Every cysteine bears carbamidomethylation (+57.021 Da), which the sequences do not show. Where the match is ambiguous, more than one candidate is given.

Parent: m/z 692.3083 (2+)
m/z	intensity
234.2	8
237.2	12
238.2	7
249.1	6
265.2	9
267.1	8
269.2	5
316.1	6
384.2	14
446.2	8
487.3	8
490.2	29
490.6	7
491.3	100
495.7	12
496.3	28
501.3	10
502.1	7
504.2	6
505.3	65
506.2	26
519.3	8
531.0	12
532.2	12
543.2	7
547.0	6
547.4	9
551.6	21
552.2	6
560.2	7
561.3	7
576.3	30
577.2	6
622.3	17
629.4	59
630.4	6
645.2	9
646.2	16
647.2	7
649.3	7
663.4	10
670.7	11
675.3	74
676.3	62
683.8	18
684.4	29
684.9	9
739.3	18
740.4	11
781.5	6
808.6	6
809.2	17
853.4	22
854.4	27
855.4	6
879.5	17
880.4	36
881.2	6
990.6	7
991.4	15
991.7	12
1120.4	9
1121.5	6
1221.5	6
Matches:
1. TYEHNYAPSSSK (0.99)
Modifications: none; Formula: C60H86N16O22; Monoisotopic mass: 1382.6103 Da; Error: -5.9 ppm; Explained intensity: 25%; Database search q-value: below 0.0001; Protein match: Uncharacterized protein (AB1Y20_011073, A0AB34IPF2); Residues: 2009-2020; Species: Prymnesium parvum; Neutral mass: 1382.602 Da; Order not fixed by the main ion series: T1-Y2, P8-S10, S11-K12
Assignments: 234.2 -> y2, 237.2 -> a2, 265.2 -> b2, 487.3 -> y5-H2O, 495.7 -> y9²⁺, 505.3 -> y5, 506.2 -> y5 iso1, 560.2 -> y10²⁺, 576.3 -> y6, 577.2 -> y6 iso1, 645.2 -> b5, 739.3 -> y7, 740.4 -> y7 iso1, 853.4 -> y8, 879.5 -> b7, 990.6 -> y9

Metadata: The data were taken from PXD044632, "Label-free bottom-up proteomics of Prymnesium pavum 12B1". This one is from Prymnesium parvum. Sample details: strain: 12B1; material: lyophilized cell pellet; extract: tryptic peptides (urea/SDS lysate). Proteolysis: trypsin. The spectra come from Orbitrap Fusion, and fragmentation was by CID. Fragment m/z values are accurate only to about 0.5.